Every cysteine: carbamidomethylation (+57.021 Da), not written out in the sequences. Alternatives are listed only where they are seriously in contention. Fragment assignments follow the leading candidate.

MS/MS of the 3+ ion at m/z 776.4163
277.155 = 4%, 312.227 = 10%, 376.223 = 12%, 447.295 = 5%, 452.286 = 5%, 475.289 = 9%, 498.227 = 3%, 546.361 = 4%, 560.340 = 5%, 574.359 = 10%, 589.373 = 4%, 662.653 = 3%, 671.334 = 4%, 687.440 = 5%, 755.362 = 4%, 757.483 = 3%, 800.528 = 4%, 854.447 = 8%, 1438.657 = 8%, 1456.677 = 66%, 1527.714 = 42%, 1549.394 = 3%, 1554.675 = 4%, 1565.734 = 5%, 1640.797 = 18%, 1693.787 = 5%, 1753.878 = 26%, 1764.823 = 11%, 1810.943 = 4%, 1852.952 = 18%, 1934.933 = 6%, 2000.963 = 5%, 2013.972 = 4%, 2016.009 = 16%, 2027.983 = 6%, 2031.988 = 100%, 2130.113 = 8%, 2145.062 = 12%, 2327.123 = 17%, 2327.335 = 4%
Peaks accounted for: internal LY = 277.155, b3 = 312.227, internal VLY = 376.223, a4 = 447.295, b4 = 475.289, a5 = 546.361, b5 = 574.359, b6 = 687.440, y13-H2O++ = 755.362, b7 = 800.528, y7 = 854.447, y12-H2O = 1438.657, y12 = 1456.677, y13 = 1527.714, y14 = 1640.797, y15 = 1753.878, y16 = 1852.952, y17 = 2016.009
Ranked matches:
1. VVLYVILAPFDNEQSDLVHR	high, 90%
Modified residues: none
Formula: C107H167N27O31
Theoretical neutral mass: 2326.2321 Da
Bond coverage: 7 of 19
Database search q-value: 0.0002
Observed mass: 2326.227 Da

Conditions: The biological source of the sample is Mus musculus. Conditions of this sample: treatment: proximity-dependent biotinylation of Lima1 interactors; extract: anti-biotin antibody enrichment of biotinylated peptides. Protease for the digest: trypsin. Instrument used: timsTOF Pro. Multiply charged fragments may be listed at their singly charged m/z, since the data were charge-deconvoluted.